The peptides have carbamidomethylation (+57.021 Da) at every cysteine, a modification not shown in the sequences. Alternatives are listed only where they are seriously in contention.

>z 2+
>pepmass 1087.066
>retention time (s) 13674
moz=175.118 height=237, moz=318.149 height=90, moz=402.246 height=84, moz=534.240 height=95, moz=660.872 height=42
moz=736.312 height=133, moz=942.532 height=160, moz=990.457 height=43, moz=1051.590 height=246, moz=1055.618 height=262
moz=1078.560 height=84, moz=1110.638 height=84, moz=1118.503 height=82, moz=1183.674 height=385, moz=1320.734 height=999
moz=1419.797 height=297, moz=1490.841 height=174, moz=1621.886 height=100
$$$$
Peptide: SVMYAMAVHQLAEQLVQVR
Conf.: 0.99
PTMs: none
Theoretical neutral mass: 2172.1184 Da
Share of listed intensity explained: 91%
Bonds covered: 10 of 18
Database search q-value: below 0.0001
Protein's organism: Pseudomonas putida
Precursor neutral mass: 2172.117 Da
Interpreted peaks: 175.118 y1, 402.246 y3, 942.532 y8, 1055.618 y9, 1183.674 y10, 1320.734 y11, 660.872 y11++, 1419.797 y12, 1490.841 y13, 1621.886 y14, 318.149 b3, 990.457 b9, 1118.503 b10, 534.240 b5-H2O, 736.312 b7-H2O, 1078.560 precursor-NH3++

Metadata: Sampled organism(s): Pseudomonas putida KT2440. Sample conditions: strain: PaW85 (KT2440 isogenic); material: whole cells; genotype: rluA deletion; medium: M9 glucose + casamino acids; time: mid-log phase. Peptides were generated by digestion with trypsin. Instrument = LTQ Orbitrap XL.